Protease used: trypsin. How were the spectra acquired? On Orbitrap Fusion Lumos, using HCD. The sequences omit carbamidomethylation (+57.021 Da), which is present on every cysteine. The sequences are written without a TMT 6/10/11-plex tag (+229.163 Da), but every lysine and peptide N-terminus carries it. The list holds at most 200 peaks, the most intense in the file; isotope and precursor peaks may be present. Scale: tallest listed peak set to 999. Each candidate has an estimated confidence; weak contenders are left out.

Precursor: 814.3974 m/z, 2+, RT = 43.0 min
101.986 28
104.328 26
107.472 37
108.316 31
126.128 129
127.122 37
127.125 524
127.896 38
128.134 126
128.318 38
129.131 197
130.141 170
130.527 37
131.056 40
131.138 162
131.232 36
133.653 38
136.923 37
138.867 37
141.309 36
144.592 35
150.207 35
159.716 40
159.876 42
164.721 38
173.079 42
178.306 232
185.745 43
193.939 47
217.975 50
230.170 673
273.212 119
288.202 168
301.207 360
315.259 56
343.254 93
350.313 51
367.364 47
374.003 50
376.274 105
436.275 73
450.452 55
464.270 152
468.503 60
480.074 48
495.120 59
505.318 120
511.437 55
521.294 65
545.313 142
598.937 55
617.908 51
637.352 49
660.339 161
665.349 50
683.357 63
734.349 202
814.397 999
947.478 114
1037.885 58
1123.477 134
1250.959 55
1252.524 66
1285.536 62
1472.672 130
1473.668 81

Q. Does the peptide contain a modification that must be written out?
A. No reportable modification.

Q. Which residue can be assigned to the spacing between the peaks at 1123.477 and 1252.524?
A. Delta = 129.047; match: glutamate (E) (residue mass 129.043).

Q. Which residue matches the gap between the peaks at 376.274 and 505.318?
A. Difference 129.044, in line with glutamate (E) (residue mass 129.043).

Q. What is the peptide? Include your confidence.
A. LSDDTCSDEK, probability 0.99

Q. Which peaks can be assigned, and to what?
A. 126.128 is reporter ion, 127.122 is reporter ion, 127.125 is reporter ion, 128.134 is reporter ion, 129.131 is reporter ion, 130.141 is reporter ion, 131.138 is reporter ion, 230.170 is tag ion, 315.259 is a1, 343.254 is b1, 376.274 is y1, 505.318 is y2, 545.313 is b3, 660.339 is b4, 814.397 is prec++, 1123.477 is b8, 1252.524 is b9, 1285.536 is y9

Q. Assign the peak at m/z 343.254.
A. mz=343.254; ion=b1; description=the first residue (L), charge 1+